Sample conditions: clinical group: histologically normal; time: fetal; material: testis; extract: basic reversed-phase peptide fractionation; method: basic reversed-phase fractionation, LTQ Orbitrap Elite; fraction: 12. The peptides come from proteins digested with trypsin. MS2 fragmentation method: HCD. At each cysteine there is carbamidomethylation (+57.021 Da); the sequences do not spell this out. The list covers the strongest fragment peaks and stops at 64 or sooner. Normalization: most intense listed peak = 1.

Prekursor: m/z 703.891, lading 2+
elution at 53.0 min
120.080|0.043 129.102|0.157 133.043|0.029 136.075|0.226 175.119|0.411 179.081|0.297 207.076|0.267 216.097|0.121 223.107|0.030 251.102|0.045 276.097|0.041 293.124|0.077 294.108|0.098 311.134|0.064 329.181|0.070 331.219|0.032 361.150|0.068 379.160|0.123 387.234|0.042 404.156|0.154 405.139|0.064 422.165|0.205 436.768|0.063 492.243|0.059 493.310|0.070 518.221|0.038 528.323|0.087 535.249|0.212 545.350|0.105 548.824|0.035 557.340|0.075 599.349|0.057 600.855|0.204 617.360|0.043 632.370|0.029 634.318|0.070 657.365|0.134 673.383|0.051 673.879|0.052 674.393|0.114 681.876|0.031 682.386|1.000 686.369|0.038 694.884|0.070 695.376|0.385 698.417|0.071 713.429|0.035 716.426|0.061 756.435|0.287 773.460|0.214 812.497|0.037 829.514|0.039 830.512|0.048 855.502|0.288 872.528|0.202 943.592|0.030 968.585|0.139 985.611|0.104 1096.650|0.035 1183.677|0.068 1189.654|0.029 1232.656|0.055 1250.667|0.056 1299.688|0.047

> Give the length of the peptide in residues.
11 residues long.

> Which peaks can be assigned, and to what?
175.119 → y1
695.376 → parent-NH3++
179.081 → a1
855.502 → y7-NH3
756.435 → y6-NH3
207.076 → b1
136.075 → immonium Y
773.460 → y6
535.249 → b4
422.165 → b3
600.855 → y10++
872.528 → y7
404.156 → b3-H2O
968.585 → y8-NH3
657.365 → y5-NH3
216.097 → SQ internal
674.393 → y5
545.350 → y4
985.611 → y8
294.108 → b2
528.323 → y4-NH3
557.340 → y9++
694.884 → parent-H2O++
493.310 → y8++
329.181 → SQL internal
634.318 → b5
1183.677 → y10-NH3
405.139 → b3-NH3
436.768 → y7++
1232.656 → b10
387.234 → y6++
276.097 → b2-H2O
518.221 → b4-NH3
1096.650 → y9-NH3
548.824 → y9-NH3++
331.219 → y2

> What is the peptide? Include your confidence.
[+43.0058]-YSQLVVETIRR
Certainty: near certain, 99%

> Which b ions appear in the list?
b1, b2, b3, b4, b5 and b10.